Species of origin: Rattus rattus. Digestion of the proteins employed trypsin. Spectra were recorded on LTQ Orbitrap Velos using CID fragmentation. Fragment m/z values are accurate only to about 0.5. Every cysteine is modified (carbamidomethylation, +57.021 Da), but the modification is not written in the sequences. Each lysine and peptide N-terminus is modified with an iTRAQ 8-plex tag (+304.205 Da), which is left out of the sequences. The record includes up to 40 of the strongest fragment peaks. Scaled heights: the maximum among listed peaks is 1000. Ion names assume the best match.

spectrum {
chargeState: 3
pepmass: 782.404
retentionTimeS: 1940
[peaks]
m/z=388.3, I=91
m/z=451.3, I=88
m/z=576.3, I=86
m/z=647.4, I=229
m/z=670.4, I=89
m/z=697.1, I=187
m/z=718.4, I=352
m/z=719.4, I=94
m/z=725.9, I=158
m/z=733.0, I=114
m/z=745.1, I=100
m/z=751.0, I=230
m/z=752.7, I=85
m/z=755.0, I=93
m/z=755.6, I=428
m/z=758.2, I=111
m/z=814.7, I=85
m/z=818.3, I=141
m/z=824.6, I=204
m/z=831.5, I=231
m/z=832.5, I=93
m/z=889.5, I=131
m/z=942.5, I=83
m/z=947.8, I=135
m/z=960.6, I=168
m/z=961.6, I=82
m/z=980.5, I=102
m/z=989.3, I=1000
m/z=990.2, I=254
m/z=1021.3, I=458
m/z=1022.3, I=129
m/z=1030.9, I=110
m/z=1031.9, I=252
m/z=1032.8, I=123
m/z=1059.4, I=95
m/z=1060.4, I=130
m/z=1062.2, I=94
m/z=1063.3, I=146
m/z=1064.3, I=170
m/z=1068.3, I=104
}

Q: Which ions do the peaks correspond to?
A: y4 at 576.3, y5 +A at 647.4, y6 +A at 718.4, y7 +L at 831.5, y8 +E at 960.6, y9++ +K at 697.1, y13++ at 947.8, b4 at 824.6, b7++ +EKE at 758.2, b8++ +L at 814.7, y10-H2O++ at 752.7, y6 isotope at 719.4, y7 isotope at 832.5, y8 isotope at 961.6

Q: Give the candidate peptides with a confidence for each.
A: M[Oxidation]EENEKELAACQLR - 99%

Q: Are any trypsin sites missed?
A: 1, namely after K6.

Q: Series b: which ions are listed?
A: b4, b7 and b8.